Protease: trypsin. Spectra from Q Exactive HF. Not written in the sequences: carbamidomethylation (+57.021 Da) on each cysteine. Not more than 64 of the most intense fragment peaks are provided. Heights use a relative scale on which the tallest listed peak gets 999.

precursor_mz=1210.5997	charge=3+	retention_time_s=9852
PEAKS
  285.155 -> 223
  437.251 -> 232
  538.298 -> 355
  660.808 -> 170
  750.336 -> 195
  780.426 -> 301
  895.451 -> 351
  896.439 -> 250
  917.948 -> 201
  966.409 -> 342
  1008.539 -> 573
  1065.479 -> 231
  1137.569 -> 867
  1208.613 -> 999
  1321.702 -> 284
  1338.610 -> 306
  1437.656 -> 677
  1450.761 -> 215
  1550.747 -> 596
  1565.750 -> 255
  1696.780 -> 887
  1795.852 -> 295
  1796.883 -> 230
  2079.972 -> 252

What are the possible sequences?
1) IRSDYDSEVSSVVIGNLVMDELAELDEITYVR: confident

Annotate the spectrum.
y3 437.251, y4 538.298, y6 780.426, y7 895.451, y8 1008.539, y9 1137.569, y10 1208.613, y11 1321.702, y12 1450.761, y13 1565.750, y14 1696.780, y15 1795.852, b6 750.336, b8 966.409, b9 1065.479, b12 1338.610, b13 1437.656, b14 1550.747, b17++ 917.948, b12-H2O++ 660.808, internal IGN 285.155

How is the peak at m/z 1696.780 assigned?
m/z 1696.780 = y14; the last 14 residues (MDELAELDEITYVR), charge 1+.

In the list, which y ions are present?
y3, y4, y6, y7, y8, y9, y10, y11, y12, y13, y14 and y15.